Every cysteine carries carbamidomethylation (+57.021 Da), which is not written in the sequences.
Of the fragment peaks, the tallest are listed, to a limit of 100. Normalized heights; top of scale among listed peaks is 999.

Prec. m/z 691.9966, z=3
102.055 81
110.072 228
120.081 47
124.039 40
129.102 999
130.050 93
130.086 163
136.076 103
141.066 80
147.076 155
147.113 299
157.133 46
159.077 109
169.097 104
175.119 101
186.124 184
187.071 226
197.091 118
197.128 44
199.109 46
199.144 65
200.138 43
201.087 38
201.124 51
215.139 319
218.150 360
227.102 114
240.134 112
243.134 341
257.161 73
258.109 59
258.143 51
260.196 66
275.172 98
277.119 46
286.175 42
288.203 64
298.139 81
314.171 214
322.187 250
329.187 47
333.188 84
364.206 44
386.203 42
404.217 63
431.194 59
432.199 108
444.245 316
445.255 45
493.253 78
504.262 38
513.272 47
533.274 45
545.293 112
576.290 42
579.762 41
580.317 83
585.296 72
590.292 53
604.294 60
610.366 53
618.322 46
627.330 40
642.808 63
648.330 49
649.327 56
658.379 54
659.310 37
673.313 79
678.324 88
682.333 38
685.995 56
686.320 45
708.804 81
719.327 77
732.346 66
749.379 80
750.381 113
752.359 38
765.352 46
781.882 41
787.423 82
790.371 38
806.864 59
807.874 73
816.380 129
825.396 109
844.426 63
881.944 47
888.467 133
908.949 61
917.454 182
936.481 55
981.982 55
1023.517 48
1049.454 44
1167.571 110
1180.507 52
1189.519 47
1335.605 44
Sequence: GEAGKFEAN[Deamidated]GSHTEITPEAK 98%
Molecular formula: C88H136N24O34
Theoretical neutral mass: 2072.9651 Da
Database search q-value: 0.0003
Neutral mass: 2072.968 Da
Stretches of unproven order: G1-E2, G4-K5, G10-S11, P17-E18
Explained peaks:
* 102.06 = immonium E
* 110.07 = immonium H
* 120.08 = immonium F
* 129.10 = y1-H2O
* 130.09 = y1-NH3
* 147.11 = y1
* 159.08 = a2
* 187.07 = b2
* 200.14 = y2-H2O
* 201.12 = y2-NH3
* 218.15 = y2
* 257.16 = int. AGK
* 258.11 = b3
* 298.14 = int. PEA
* 386.20 = int. EAGK
* 444.25 = y4
* 504.26 = y9-H2O^2+
* 513.27 = y9^2+
* 545.29 = y5
* 576.29 = y11-H2O^2+
* 585.30 = y11^2+
* 590.29 = b6
* 642.81 = y12^2+
* 658.38 = y6
* 678.32 = y13^2+
* 686.00 = precursor-H2O^3+
* 686.32 = precursor-NH3^3+
* 708.80 = b14^2+
* 765.35 = b15^2+
* 787.42 = y7
* 790.37 = b8
* 806.86 = b16-H2O^2+
* 807.87 = y15-NH3^2+
* 816.38 = y15^2+
* 888.47 = y8
* 1049.45 = b11

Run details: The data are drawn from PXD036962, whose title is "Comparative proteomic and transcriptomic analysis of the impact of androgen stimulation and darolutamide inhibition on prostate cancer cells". This sample is of Homo sapiens origin. Sample conditions: strain: VCaP; material: prostate cancer cell line. The protease used was trypsin. Spectra were acquired by HCD fragmentation; the instrument was Q Exactive Plus.